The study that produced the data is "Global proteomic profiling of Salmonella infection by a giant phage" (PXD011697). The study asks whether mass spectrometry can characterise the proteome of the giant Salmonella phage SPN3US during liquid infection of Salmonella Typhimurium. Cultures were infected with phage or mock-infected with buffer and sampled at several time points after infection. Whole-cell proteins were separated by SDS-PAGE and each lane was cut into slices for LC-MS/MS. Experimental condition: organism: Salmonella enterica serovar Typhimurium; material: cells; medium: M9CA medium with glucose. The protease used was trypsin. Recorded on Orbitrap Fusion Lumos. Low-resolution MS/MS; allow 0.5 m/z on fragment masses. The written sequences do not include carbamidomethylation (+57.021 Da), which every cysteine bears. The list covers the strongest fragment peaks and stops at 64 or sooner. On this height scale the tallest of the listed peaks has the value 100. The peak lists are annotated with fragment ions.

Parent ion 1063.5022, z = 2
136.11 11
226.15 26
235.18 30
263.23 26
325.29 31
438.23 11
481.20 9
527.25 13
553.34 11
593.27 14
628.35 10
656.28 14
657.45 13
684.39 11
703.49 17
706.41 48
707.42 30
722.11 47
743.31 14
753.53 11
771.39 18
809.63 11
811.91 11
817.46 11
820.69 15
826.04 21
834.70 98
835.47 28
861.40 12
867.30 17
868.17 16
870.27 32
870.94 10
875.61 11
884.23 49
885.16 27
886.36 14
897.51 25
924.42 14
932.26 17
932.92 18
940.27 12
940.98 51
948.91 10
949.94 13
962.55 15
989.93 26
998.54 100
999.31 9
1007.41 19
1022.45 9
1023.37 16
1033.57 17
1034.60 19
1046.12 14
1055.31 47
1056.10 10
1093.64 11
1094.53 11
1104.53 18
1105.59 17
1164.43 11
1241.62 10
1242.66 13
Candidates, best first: unassigned